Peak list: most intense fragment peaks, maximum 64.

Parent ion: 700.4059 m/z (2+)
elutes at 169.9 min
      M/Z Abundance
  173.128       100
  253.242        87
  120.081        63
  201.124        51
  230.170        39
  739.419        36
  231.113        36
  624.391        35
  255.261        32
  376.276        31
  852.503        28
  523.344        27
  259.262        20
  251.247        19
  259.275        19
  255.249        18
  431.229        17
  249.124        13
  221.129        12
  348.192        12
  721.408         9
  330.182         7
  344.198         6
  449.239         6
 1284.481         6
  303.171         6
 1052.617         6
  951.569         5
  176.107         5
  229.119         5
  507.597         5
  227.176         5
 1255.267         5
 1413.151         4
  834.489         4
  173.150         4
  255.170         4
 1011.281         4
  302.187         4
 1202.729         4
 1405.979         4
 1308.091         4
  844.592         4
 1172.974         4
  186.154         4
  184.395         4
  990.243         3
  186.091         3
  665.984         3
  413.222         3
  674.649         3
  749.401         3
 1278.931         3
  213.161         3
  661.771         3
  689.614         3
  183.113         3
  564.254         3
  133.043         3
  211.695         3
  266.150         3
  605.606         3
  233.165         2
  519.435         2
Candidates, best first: {"SLFTVLDTFK[TMT6plex]": "99%"}
Formula: C64[13C]4H107N12[15N]O18 | Theoretical neutral mass: 1398.7962 Da | Precursor error: +0.8 ppm | Matched intensity: 63% | Bond coverage: 8 of 9 | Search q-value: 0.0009 | Order taken from the database: S1-L2
Ions assigned:
- 376.28: y1
- 523.34: y2
- 624.39: y3
- 739.42: y4
- 852.50: y5
- 951.57: y6
- 1052.62: y7
- 201.12: b2
- 348.19: b3
- 449.24: b4
- 721.41: y4-H2O
- 834.49: y5-H2O
- 183.11: b2-H2O
- 330.18: b3-H2O
- 431.23: b4-H2O
- 173.13: a2
- 213.16: int VL
- 221.13: int FT-CO
- 229.12: int LD
- 231.11: int FT-H2O
- 249.12: int FT
- 120.08: immonium F
- 230.17: whole tag

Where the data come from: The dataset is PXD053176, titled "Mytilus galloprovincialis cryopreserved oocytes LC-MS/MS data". Organism(s): Mytilus galloprovincialis. Recorded for this sample: material: oocytes; multiplexed conditions: seawater control, DMSO 1.5 M, ethylene glycol 1.5 M, each cryoprotectant with flash freezing or monitored slow freezing; fraction: 6. The peptides come from proteins digested with trypsin. Analysis was carried out on LTQ Orbitrap Elite.